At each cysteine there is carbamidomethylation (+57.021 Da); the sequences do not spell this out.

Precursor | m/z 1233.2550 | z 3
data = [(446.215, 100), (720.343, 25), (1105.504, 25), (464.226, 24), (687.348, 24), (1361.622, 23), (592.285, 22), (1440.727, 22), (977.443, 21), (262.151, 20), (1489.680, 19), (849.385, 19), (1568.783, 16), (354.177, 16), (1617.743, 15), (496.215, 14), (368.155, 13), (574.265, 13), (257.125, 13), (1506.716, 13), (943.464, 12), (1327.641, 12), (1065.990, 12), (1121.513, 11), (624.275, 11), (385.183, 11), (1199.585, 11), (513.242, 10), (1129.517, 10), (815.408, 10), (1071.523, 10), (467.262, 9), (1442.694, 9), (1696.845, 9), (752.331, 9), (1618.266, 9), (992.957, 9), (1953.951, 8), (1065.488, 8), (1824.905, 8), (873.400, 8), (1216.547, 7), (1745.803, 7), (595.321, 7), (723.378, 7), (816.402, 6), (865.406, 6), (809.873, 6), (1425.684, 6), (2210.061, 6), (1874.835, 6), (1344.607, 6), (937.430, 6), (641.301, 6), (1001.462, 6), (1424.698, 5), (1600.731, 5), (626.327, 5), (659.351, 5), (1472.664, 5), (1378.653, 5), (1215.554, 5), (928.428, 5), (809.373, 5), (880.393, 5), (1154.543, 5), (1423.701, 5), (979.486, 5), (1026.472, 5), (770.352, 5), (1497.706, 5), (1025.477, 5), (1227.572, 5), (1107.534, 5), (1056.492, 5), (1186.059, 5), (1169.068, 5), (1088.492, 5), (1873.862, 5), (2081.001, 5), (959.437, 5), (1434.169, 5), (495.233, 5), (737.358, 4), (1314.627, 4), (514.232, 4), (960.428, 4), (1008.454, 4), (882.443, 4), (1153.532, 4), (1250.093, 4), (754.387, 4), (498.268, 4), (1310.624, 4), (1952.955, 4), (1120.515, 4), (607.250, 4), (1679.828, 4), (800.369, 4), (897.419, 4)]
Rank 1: GYPQQIQQQQQLQQQQQQQQQQQEQQW(ox)SR
Probability correct: 90%
Next best: none
Theoretical neutral mass: 3696.7378 Da; Precursor error: +1.5 ppm; Bonds covered: 22 of 28; Neutral mass: 3696.743 Da; Residues whose order the peaks leave open: G1-Q5, S28-R29
Fragment ions: [(262.15, "y2"), (464.23, "y3"), (592.29, "y4"), (720.34, "y5"), (849.39, "y6"), (977.44, "y7"), (1105.50, "y8"), (1361.62, "y10"), (1489.68, "y11"), (1617.74, "y12"), (809.37, "y12²⁺"), (1745.80, "y13"), (873.40, "y13²⁺"), (1873.86, "y14"), (937.43, "y14²⁺"), (1001.46, "y15²⁺"), (1065.49, "y16²⁺"), (1129.52, "y17²⁺"), (1186.06, "y18²⁺"), (1250.09, "y19²⁺"), (574.27, "b5"), (687.35, "b6"), (815.41, "b7"), (943.46, "b8"), (1071.52, "b9"), (1199.59, "b10"), (1327.64, "b11"), (1440.73, "b12"), (1568.78, "b13"), (1696.85, "b14"), (1824.91, "b15"), (1952.96, "b16"), (2081.00, "b17"), (446.22, "y3-H2O"), (959.44, "y7-H2O"), (1215.55, "y9-H2O"), (1472.66, "y11-NH3"), (800.37, "y12-H2O²⁺"), (928.43, "y14-H2O²⁺"), (1056.49, "y16-H2O²⁺"), (1120.52, "y17-H2O²⁺"), (1497.71, "y23-NH3²⁺"), (1618.27, "y25-NH3²⁺"), (1310.62, "b11-NH3"), (1423.70, "b12-NH3"), (1679.83, "b14-NH3"), (659.35, "a6"), (1227.57, "precursor-NH3³⁺"), (257.13, "int. QQ"), (354.18, "int. PQQ"), (385.18, "int. QQQ"), (467.26, "int. PQQI"), (498.27, "int. QQIQ"), (513.24, "int. QQQQ"), (595.32, "int. PQQIQ"), (723.38, "int. PQQIQQ"), (809.87, "y12²⁺ iso1"), (1065.99, "y16²⁺ iso1"), (1216.55, "y9-H2O iso1"), (1424.70, "b12-NH3 iso1"), (1953.95, "b16 iso1")]

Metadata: Species of origin: Arabidopsis thaliana. Digestion was done with trypsin. Instrument and fragmentation method: Q Exactive, HCD.